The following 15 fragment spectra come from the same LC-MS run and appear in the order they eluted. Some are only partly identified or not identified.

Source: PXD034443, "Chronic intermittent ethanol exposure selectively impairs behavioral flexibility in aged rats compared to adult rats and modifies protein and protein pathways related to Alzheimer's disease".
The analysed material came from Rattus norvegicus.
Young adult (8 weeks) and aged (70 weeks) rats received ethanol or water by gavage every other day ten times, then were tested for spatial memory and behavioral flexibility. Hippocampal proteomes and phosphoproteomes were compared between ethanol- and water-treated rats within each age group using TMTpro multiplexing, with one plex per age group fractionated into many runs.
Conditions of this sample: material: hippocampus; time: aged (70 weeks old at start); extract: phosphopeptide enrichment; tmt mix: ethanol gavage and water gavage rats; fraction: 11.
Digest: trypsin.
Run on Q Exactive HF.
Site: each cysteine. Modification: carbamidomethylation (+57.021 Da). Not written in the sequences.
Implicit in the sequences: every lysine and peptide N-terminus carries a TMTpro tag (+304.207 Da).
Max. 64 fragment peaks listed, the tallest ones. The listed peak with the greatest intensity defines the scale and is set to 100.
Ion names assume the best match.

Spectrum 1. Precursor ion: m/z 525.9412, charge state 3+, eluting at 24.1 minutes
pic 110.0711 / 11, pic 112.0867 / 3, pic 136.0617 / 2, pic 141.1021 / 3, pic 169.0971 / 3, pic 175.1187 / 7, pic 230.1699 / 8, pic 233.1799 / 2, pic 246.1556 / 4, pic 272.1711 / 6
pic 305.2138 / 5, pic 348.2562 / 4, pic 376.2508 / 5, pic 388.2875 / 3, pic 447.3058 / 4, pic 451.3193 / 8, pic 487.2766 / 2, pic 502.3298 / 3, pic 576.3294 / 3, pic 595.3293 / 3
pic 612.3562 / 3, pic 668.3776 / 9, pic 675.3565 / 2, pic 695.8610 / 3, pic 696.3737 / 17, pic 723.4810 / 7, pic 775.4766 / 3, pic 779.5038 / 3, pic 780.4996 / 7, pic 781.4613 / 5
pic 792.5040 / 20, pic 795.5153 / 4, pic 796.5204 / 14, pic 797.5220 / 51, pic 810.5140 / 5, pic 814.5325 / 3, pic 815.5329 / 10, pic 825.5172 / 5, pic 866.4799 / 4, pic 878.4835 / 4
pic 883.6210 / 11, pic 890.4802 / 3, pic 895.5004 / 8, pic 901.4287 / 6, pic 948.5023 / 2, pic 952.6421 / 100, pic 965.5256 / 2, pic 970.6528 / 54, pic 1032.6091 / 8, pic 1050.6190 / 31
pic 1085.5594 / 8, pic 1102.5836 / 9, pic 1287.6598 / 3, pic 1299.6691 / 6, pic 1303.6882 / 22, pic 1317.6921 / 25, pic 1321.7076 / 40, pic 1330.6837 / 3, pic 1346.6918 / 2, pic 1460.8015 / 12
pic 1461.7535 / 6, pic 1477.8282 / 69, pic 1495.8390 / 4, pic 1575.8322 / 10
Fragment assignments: 175.1187 y1 +R | 272.1711 y2 +P | 612.3562 y5 +PSR | 376.2508 b1 +A | 595.3293 y5-NH3 | 878.4835 y8-H2O | 965.5256 y9-H3PO4 | 1102.5836 y10-H3PO4 | 696.3737 b4-H3PO4 | 866.4799 b6-H3PO4 | 348.2562 a1 | 110.0711 imm H | 112.0867 imm R-NH3 | 305.2138 intact tag
Candidate peptides: {"AHS[+79.9663]NLGPSRPR": 0.90}
Mass error: +0.9 ppm
Precursor neutral mass: 1574.802 Da

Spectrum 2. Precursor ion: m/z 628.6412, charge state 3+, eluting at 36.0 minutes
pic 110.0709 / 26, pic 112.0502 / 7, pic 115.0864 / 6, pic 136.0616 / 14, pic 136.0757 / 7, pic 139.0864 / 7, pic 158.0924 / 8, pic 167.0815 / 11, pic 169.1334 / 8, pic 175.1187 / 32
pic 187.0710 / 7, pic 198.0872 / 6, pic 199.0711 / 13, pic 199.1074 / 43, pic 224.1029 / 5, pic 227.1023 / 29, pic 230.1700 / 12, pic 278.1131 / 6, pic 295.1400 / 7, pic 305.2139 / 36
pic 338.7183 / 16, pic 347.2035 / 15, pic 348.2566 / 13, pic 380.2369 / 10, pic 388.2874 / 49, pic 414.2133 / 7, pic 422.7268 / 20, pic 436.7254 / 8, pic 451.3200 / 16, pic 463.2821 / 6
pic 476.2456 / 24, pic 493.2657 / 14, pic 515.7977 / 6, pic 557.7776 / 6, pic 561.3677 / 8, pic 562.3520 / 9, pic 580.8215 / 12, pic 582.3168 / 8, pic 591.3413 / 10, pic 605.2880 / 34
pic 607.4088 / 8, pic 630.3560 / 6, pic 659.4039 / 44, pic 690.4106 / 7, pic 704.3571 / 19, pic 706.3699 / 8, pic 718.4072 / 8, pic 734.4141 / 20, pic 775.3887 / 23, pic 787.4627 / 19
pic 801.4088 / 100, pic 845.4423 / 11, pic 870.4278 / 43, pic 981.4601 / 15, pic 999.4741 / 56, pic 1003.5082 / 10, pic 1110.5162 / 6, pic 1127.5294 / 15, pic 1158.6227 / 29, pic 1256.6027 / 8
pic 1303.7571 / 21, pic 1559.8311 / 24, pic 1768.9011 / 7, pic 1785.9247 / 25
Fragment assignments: none
Candidate peptides: unidentified
Precursor neutral mass: 1882.902 Da

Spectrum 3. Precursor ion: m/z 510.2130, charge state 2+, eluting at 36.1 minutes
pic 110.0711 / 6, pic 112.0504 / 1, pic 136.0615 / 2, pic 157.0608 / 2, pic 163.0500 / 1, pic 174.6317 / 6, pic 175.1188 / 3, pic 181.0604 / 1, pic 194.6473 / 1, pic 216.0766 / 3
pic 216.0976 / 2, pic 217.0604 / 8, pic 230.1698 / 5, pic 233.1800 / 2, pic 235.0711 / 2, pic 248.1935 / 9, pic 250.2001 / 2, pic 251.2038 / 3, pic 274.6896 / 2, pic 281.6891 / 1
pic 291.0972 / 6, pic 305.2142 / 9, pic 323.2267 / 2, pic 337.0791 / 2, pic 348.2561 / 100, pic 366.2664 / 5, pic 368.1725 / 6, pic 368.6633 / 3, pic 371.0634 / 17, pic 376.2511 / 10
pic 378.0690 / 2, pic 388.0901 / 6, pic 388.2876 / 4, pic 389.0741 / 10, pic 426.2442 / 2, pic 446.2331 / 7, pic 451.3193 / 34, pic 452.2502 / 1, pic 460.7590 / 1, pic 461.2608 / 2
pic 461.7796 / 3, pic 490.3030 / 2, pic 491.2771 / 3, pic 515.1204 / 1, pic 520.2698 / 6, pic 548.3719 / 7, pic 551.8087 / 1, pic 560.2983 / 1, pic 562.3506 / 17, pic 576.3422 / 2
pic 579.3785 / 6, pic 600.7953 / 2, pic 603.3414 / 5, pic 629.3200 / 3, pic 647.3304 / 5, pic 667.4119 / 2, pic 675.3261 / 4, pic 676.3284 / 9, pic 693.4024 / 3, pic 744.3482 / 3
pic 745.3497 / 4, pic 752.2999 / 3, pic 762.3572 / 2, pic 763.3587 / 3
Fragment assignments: none
Candidate peptides: no reliable match
Precursor neutral mass: 1018.411 Da

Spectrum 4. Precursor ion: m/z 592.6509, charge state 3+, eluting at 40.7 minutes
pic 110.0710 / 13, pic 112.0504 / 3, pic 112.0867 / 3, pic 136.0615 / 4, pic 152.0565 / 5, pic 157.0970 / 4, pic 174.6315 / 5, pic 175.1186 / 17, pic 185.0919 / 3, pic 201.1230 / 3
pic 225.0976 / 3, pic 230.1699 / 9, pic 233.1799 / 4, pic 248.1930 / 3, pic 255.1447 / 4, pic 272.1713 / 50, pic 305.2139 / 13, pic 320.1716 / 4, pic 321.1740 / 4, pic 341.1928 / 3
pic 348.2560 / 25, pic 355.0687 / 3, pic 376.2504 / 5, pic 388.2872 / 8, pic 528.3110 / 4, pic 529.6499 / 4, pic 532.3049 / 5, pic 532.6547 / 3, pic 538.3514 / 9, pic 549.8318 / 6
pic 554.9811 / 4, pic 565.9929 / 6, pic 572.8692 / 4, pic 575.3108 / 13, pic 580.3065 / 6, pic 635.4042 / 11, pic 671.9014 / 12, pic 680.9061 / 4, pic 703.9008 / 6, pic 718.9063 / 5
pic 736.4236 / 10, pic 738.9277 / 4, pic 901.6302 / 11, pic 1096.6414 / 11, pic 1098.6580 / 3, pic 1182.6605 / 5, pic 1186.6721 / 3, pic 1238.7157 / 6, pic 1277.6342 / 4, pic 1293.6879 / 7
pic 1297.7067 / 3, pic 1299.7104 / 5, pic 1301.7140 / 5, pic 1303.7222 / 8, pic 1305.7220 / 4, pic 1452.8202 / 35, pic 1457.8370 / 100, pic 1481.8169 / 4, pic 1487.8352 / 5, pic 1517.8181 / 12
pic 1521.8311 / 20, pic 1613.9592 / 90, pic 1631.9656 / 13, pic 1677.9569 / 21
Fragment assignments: 175.1186 y1 +R | 272.1713 y2 +P | 376.2504 b1 +A | 580.3065 b3 +GM[+15.9949] | 255.1447 y2-NH3 | 341.1928 y3-H3PO4 | 1098.6580 y7-H3PO4 | 549.8318 y7-H3PO4 2+ | 703.9008 b8-H3PO4 2+ | 348.2560 a1 | 112.0867 imm R-NH3 | 305.2139 intact tag
Candidate peptides: {"AGM[+15.9949]PVKES[+79.9663]PR": 0.80}
Precursor neutral mass: 1774.931 Da

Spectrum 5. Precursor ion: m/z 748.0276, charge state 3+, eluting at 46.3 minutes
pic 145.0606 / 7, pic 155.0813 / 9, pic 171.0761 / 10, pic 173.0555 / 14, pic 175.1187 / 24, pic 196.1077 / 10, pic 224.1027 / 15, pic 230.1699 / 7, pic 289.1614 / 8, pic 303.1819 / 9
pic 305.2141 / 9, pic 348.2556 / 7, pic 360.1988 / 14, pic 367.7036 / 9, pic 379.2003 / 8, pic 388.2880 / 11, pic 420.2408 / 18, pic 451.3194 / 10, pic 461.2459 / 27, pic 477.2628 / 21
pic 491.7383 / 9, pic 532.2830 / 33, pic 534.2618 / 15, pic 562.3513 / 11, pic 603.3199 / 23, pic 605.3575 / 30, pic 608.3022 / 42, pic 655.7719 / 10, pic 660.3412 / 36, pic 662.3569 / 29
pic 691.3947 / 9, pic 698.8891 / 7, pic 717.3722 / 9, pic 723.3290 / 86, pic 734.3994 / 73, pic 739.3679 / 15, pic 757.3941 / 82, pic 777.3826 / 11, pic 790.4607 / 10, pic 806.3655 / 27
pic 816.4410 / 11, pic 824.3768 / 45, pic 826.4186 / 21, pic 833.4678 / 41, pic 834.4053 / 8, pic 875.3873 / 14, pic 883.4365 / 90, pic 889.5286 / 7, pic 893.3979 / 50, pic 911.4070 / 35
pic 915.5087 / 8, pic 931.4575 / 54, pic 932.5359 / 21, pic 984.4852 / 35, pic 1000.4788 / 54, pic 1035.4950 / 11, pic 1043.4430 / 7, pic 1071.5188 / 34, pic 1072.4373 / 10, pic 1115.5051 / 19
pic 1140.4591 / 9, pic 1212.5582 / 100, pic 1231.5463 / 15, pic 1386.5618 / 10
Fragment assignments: 175.1187 y1 +R | 532.2830 y4 +YPP | 603.3199 y5 +A | 660.3412 y6 +G | 717.3722 y7 +G | 931.4575 b5 | 1000.4788 b6-H2O | 305.2141 intact tag
Candidate peptides: {"M[+15.9949]QSTYSYGMRGGAYPPR": 0.60, "MQSTYSYGM[+15.9949]RGGAYPPR": 0.05}
Precursor neutral mass: 2241.061 Da

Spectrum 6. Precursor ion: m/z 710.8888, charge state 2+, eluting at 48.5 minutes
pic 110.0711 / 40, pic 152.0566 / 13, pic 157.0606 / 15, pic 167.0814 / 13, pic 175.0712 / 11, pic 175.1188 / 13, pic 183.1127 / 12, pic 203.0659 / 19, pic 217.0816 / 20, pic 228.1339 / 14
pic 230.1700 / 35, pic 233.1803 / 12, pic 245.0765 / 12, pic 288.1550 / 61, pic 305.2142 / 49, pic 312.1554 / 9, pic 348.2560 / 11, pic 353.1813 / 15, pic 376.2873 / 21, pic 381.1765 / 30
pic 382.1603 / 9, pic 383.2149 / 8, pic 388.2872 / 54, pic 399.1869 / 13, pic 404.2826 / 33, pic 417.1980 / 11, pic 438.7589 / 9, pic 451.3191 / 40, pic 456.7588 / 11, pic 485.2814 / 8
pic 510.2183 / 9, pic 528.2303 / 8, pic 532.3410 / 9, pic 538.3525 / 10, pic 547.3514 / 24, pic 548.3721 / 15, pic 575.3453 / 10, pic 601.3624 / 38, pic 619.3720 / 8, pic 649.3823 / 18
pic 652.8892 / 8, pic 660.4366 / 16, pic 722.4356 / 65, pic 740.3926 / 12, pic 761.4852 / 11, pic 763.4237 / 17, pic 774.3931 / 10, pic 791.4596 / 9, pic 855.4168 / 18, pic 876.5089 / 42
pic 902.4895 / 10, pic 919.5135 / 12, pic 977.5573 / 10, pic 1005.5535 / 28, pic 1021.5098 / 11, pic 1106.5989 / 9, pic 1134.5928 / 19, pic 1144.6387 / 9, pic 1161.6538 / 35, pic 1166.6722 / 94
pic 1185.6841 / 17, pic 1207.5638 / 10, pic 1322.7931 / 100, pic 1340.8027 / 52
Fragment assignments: 451.3191 y1 +K | 538.3525 y2 +S | 722.4356 y4 +PS | 404.2826 b1 +V | 532.3410 b2 +Q | 791.4596 y5-H3PO4 | 919.5135 y6-H3PO4 | 601.3624 b3-H3PO4 | 376.2873 a1 | 305.2142 intact tag
Candidate peptides: {"VQS[+79.9663]PSSK": 0.80}
Precursor neutral mass: 1419.763 Da

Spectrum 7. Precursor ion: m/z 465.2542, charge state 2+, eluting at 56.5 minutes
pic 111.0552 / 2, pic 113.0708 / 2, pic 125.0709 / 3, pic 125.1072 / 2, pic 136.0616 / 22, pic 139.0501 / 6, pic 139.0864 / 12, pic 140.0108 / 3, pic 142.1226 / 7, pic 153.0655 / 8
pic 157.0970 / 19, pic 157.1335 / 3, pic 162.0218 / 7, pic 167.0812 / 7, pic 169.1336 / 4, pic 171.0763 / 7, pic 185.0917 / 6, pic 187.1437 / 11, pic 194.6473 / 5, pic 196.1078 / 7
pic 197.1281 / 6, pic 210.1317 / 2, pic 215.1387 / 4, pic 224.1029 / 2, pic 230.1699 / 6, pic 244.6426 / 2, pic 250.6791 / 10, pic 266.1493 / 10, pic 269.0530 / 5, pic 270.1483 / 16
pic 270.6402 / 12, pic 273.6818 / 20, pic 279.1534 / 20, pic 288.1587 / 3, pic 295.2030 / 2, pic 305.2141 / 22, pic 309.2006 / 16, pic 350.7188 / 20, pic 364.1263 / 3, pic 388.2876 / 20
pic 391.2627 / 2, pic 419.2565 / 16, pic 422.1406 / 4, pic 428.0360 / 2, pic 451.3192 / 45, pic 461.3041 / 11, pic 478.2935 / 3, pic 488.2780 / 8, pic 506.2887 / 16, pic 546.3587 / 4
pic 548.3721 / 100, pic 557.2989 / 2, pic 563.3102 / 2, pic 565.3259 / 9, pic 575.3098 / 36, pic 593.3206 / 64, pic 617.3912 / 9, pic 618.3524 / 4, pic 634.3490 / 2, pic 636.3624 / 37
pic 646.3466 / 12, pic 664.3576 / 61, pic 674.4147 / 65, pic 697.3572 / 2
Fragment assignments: none
Candidate peptides: not identified
Precursor neutral mass: 928.494 Da

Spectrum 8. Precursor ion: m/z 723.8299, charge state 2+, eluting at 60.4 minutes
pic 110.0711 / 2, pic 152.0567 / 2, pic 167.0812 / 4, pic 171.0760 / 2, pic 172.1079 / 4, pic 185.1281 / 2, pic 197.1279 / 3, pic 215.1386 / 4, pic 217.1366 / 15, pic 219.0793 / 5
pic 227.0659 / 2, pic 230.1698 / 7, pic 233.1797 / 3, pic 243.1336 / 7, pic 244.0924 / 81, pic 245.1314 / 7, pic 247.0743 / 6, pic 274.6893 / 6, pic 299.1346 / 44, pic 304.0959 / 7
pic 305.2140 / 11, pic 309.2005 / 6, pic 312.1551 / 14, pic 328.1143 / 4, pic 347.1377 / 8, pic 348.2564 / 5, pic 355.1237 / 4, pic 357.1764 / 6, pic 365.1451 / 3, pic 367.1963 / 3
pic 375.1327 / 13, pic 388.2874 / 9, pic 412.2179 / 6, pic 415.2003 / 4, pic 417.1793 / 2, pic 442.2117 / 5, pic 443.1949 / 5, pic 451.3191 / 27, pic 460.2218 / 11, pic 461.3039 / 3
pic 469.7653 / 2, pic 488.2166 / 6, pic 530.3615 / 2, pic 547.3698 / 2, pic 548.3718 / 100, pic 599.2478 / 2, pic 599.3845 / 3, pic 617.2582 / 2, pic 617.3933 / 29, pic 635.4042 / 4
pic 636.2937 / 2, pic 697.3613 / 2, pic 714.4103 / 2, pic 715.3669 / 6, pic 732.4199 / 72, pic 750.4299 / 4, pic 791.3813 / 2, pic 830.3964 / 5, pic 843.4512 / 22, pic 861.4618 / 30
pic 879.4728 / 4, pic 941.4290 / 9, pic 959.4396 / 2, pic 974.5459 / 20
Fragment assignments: none
Candidate peptides: no reliable match
Precursor neutral mass: 1445.645 Da

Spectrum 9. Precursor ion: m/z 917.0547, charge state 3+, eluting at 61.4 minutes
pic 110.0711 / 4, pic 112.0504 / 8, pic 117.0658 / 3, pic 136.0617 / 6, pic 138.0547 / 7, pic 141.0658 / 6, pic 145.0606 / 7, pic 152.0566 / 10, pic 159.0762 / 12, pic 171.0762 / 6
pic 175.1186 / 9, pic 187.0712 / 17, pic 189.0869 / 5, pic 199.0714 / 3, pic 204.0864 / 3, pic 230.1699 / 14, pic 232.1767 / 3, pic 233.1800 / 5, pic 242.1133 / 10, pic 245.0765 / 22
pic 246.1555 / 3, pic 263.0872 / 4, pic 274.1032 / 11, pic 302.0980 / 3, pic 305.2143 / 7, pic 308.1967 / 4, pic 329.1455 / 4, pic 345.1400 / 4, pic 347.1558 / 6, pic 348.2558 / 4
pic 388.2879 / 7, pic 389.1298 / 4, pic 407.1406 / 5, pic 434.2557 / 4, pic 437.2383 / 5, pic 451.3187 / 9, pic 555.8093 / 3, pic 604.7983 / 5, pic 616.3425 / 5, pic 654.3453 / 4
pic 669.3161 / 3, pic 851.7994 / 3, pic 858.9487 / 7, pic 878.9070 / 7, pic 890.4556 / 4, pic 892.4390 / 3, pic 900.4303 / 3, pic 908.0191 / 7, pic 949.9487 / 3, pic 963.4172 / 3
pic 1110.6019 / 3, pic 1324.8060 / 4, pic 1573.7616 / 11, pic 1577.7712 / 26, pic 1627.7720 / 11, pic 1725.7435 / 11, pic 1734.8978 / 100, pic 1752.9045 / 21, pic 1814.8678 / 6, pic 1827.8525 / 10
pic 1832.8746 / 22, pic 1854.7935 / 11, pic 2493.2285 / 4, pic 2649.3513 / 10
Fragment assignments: none
Candidate peptides: unidentified
Precursor neutral mass: 2748.142 Da

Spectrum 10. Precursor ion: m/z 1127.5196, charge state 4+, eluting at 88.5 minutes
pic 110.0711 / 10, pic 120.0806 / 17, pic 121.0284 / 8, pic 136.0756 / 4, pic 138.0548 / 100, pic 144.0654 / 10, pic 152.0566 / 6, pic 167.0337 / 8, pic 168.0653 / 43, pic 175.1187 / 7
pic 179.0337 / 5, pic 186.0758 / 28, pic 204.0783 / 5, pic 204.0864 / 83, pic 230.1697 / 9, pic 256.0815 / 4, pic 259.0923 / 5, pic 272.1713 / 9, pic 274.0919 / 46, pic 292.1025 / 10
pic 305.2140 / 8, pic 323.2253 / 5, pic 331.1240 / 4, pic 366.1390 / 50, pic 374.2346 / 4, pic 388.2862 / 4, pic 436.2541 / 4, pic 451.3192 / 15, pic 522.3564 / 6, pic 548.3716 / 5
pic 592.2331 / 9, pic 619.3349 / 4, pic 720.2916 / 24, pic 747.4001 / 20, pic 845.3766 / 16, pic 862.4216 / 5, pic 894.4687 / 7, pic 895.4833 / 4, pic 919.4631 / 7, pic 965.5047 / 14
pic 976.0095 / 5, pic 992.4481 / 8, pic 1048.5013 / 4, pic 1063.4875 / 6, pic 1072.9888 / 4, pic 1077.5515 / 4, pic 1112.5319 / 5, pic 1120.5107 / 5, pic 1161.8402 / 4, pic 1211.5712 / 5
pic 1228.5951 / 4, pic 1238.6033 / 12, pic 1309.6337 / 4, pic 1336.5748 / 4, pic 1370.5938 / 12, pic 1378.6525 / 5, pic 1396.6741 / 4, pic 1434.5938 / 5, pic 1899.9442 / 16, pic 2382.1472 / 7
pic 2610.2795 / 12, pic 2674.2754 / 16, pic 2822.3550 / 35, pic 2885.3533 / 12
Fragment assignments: 175.1187 y1 +R | 592.2331 y4 +PCC | 720.2916 y5 +Q | 1434.5938 y12 | 2674.2754 y22 | 2885.3533 y24 +PN | 436.2541 b1 +M | 845.3766 b4 +S[+79.9663]LE | 992.4481 b5 +F | 1063.4875 b6 +A | 1336.5748 b9 +TGD | 1370.5938 y12-CH4SO | 1899.9442 y14-CH4SO | 2610.2795 y22-CH4SO | 747.4001 b4-H3PO4 | 894.4687 b5-H3PO4 | 965.5047 b6-H3PO4 | 1238.6033 b9-H3PO4 | 1396.6741 b11-H3PO4 | 331.1240 int(TGDG) | 110.0711 imm H | 120.0806 imm F | 305.2140 intact tag
Candidate peptides: {"MS[+79.9663]LEFATGDGTQPNGGLSHTGTPKPAGVQM[+15.9949]DQPCCR": 0.90}
Mass error: -5.1 ppm
Protein: Endophilin-A1 (Sh3gl2, O35179)
Precursor neutral mass: 4506.049 Da

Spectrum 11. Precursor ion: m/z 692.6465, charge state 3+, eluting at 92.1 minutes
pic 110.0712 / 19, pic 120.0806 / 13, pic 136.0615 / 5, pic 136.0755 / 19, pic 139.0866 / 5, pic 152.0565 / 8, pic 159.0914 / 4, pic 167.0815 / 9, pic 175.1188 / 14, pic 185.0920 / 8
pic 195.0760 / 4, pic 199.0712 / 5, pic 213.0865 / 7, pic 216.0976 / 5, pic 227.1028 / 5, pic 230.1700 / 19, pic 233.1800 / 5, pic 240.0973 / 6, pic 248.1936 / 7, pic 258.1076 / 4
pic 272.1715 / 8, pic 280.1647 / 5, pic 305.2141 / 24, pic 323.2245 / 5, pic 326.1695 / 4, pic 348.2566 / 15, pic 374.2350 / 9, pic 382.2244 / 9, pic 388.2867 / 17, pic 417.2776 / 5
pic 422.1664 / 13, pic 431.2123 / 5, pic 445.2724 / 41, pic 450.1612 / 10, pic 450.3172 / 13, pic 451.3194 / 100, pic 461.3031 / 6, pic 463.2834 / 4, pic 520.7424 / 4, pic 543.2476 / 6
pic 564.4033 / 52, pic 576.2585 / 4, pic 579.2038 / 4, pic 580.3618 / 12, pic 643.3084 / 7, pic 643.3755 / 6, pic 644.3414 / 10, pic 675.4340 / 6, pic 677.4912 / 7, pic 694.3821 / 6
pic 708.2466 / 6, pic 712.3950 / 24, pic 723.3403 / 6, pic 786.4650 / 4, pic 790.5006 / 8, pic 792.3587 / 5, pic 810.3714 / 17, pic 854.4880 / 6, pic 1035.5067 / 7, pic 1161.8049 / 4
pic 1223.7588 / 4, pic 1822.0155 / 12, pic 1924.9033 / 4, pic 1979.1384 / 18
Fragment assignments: none
Candidate peptides: none found
Precursor neutral mass: 2074.918 Da

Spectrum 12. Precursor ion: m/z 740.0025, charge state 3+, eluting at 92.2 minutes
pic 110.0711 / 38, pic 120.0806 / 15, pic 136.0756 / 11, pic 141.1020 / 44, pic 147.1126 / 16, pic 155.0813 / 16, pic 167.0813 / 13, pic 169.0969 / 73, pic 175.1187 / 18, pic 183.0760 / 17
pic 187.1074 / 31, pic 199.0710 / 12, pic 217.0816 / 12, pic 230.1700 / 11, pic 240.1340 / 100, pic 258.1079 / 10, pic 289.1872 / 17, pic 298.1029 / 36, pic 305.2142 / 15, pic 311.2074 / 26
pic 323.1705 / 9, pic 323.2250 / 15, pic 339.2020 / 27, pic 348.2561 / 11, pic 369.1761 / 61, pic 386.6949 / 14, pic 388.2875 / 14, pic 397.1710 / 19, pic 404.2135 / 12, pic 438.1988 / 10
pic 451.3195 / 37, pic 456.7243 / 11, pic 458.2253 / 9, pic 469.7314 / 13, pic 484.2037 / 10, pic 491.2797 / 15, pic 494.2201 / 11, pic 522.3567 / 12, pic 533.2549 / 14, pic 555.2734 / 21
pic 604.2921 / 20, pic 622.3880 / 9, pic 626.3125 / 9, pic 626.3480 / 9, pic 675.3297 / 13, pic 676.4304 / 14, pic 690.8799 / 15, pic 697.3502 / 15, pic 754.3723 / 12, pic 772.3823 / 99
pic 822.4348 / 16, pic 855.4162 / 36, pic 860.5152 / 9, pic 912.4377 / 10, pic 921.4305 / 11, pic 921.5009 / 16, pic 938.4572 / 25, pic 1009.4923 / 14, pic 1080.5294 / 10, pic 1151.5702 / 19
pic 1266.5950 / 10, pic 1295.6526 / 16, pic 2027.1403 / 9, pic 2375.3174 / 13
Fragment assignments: none
Candidate peptides: no peptide assigned
Precursor neutral mass: 2216.986 Da

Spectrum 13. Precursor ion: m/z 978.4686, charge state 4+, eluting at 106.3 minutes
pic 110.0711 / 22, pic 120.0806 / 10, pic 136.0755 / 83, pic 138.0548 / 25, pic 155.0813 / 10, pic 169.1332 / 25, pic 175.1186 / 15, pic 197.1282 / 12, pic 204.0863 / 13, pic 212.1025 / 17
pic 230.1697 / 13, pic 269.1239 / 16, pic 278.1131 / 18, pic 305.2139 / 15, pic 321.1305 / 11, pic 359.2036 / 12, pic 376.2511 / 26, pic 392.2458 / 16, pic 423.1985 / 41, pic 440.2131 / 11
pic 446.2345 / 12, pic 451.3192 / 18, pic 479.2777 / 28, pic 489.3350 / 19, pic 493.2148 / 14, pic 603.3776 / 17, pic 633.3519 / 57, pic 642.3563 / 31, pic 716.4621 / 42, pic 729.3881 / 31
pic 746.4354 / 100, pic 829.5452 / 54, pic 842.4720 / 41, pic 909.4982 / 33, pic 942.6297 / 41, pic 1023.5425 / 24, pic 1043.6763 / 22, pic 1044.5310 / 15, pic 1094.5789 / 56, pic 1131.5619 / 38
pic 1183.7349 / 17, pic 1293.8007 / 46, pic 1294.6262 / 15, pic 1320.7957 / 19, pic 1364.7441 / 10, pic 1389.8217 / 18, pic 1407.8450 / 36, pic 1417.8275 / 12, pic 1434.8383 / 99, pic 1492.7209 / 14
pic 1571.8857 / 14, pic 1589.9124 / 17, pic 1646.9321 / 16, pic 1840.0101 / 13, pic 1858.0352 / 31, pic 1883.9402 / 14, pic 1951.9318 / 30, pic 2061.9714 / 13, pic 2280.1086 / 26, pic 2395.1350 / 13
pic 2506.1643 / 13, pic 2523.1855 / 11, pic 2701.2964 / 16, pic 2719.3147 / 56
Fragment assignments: none
Candidate peptides: no confident match
Precursor neutral mass: 3909.845 Da

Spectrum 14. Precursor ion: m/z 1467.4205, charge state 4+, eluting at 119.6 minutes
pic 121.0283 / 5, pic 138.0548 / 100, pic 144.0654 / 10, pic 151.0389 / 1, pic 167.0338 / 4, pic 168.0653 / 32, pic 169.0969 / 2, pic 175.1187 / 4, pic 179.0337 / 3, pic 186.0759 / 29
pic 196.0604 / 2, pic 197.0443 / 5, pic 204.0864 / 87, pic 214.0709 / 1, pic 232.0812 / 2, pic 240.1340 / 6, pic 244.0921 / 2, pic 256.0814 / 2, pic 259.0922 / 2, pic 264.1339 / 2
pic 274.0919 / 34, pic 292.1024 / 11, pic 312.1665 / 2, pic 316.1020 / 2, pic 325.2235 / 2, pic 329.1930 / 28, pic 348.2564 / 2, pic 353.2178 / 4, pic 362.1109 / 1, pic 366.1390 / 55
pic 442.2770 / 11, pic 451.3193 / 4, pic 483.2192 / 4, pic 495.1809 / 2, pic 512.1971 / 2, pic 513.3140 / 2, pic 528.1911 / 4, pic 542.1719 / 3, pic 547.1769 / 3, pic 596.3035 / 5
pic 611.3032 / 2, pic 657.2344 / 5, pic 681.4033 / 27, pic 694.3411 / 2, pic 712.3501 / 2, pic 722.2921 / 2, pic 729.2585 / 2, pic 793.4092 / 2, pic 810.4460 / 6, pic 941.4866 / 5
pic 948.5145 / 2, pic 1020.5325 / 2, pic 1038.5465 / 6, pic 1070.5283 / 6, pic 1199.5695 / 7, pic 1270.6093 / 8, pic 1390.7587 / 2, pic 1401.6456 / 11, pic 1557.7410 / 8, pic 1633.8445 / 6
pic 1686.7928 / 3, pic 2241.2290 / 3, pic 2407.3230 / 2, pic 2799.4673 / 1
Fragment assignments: none
Candidate peptides: not identified
Precursor neutral mass: 5865.653 Da

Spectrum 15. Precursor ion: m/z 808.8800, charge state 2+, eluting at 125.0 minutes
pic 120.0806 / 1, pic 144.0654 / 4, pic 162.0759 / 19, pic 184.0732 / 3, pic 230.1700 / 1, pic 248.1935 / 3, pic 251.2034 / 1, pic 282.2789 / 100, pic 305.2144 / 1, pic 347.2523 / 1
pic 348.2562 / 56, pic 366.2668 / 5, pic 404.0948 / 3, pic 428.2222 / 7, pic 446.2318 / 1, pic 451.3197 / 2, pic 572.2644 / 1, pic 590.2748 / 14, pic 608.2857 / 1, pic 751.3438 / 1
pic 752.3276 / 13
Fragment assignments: none
Candidate peptides: unassigned
Precursor neutral mass: 1615.745 Da